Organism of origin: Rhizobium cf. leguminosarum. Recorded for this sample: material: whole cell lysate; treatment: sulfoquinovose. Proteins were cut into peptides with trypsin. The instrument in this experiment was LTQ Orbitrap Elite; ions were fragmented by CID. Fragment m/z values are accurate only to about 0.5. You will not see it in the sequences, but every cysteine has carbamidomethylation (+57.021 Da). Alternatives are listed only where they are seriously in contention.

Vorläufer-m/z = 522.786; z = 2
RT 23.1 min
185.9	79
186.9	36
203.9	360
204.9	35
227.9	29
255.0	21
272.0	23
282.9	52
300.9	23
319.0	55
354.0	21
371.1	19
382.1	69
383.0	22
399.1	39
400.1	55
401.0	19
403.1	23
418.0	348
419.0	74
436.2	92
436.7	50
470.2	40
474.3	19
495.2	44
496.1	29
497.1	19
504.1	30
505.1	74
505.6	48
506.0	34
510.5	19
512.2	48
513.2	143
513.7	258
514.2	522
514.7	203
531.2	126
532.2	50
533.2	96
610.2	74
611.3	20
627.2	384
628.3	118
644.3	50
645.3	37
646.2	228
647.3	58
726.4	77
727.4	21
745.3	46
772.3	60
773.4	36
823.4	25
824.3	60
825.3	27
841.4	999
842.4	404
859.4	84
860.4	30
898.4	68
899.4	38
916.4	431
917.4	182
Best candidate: KGNVLDVDGK
Confidence in the match: 0.99
PTMs: none | Chemical formula: C44H77N13O16 | Explained intensity: 71% | Bond coverage: 8 of 9 | Order not fixed by the main ion series: G9-K10
Peak labels: 841.4 is b8 | 514.2 is p-18^2+ | 916.4 is y9 | 842.4 is b8 iso1 | 627.2 is b6 | 203.9 is y2 | 418.0 is y4 | 646.2 is y6 | 917.4 is y9 iso1 | 533.2 is y5 | 859.4 is y8 | 726.4 is b7 | 419.0 is y4 iso1 | 610.2 is b6-17 | 382.1 is b4-17 | 824.3 is b8-17 | 647.3 is y6 iso1 | 400.1 is y4-18 | 319.0 is y3 | 512.2 is b5 | 745.3 is y7 | 495.2 is b5-17 | 399.1 is b4 | 860.4 is y8 iso1 | 825.3 is b8-17 iso1 | 823.4 is b8-18 | 272.0 is a3 | 383.0 is b4-17 iso1 | 611.3 is b6-17 iso1 | 371.1 is a4